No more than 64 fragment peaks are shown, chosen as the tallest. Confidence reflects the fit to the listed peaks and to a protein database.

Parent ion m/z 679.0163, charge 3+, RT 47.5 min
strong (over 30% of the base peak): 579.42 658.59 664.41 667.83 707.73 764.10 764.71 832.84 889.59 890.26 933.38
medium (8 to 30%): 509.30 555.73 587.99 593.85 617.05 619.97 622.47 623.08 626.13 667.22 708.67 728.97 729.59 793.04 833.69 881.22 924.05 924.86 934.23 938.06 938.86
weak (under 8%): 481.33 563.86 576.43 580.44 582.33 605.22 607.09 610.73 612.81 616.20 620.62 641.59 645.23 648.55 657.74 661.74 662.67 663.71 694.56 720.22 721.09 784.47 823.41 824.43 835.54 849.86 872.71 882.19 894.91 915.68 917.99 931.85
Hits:
1. [Carbamidomethyl]-LSNHISSLFREDQIYR | likely, 80%
2. something else | long shot, 20%
Assigned peaks: 509.30 b4, 563.86 y8²⁺, 579.42 y4, 580.44 y4+i, 622.47 b5, 694.56 y5, 707.73 y11²⁺, 728.97 b12²⁺, 764.10 y12²⁺, 793.04 b13²⁺, 832.84 y13²⁺, 889.59 y14²⁺, 933.38 y15²⁺

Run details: The sample analysed here came from Homo sapiens. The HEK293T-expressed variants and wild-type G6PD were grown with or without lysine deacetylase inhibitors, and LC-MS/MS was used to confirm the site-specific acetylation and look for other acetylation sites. Sample conditions: genotype: G6PD site-specific acetyl-lysine K89; extract: in-gel trypsin digest of G6PD band. Enzyme used for proteolysis: trypsin. Mass spectrometer LTQ Orbitrap, fragmentation CID. MS2 resolution: low (0.5 m/z tolerance).